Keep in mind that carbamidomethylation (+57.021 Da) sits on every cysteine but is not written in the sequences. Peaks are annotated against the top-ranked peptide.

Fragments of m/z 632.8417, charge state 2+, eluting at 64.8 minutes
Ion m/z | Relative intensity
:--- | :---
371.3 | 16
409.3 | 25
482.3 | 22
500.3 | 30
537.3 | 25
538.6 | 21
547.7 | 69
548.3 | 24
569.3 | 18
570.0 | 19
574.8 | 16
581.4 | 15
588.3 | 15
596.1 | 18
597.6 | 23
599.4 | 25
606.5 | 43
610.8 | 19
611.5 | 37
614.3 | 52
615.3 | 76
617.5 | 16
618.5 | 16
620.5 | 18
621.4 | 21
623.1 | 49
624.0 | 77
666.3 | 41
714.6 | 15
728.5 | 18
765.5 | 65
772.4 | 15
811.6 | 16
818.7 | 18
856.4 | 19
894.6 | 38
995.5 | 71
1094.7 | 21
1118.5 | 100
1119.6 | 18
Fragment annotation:
mz,ion
409.3,y3
537.3,y4
666.3,y5
765.5,y6
894.6,y7
995.5,y8
1094.7,y9
547.7,y9++
371.3,b4
500.3,b5
599.4,b6
728.5,b7
856.4,b8
1118.5,b10
482.3,b5-H2O
581.4,b6-H2O
624.0,prec-H2O++
1119.6,b10 M+1
Interpretation: GIVTEVEQYVK, probability 0.99
Mods: none
Mass error: -1.8 ppm
Share of listed intensity explained: 55%
Bonds covered: 8 of 10
Source protein: Cytoplasmic dynein 1 heavy chain 1 (Dync1h1, Q9JHU4)
Residues: 1040-1050
Termini: one end was not made by the enzyme
Order taken from the database: G1-I2, Y9-V10

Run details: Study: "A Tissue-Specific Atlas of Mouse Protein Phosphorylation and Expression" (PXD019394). Origin (species): Mus musculus. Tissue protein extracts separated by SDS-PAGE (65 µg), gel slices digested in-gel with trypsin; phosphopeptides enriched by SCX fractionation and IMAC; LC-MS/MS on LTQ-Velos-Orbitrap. Digestion was done with trypsin. Fragmentation used: CID. Expect fragment mass errors of up to 0.5 m/z.